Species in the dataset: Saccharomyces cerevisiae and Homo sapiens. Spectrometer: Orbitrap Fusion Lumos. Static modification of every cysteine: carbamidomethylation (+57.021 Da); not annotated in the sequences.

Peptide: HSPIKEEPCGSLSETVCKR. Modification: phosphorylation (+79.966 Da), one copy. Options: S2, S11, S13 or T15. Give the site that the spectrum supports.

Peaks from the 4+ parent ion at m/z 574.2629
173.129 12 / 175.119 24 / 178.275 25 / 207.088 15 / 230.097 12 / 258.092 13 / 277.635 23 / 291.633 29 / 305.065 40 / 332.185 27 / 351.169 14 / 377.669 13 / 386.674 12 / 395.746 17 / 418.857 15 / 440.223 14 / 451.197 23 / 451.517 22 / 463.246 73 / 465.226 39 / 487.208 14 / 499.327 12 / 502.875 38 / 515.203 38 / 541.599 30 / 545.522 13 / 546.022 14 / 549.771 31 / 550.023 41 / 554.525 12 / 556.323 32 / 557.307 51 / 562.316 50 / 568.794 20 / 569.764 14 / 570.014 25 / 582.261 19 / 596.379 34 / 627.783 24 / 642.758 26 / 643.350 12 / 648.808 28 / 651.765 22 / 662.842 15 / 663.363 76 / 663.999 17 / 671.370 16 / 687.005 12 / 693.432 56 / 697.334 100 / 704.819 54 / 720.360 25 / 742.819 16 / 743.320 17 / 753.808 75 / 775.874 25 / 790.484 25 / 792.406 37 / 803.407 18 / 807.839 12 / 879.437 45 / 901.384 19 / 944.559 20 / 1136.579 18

The ion evidence from b2 at 305.065, y12+++ at 465.226 and y12++ at 697.334 matches a modified S2 and not a modification on S11. Agreement with b2 at 305.065, y12++ at 697.334 and y7 at 879.437 is found for S2 but not for S13. Evidence: y5 at 663.363, y12++ at 697.334 and y7 at 879.437. Fits S2. Does not fit T15. The modification is on S2: HS(ph)PIKEEPCGSLSETVCKR.

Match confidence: high
Ion assignments:
175.119  y1
207.088  b2-H3PO4
230.097  internal-PC-CO
258.092  internal-PC
305.065  b2
332.185  y5++
377.669  b6-H2O++
386.674  b6++
440.223  y7++
451.197  b7++
463.246  y3
465.226  y12+++
487.208  a4
515.203  b4
549.771  precursor-H3PO4++++
550.023  precursor-H3PO4++++ isotope
562.316  y4
568.794  y10++
569.764  precursor-H2O++++
570.014  precursor-NH3++++
642.758  b11-H2O++
648.808  y11++
651.765  b11++
663.363  y5
663.999  y17+++
697.334  y12++
742.819  b13-H2O++
743.320  b13-H2O++ isotope
792.406  y6
803.407  b7-H3PO4
807.839  b14-NH3++
879.437  y7
901.384  b7
1136.579  y10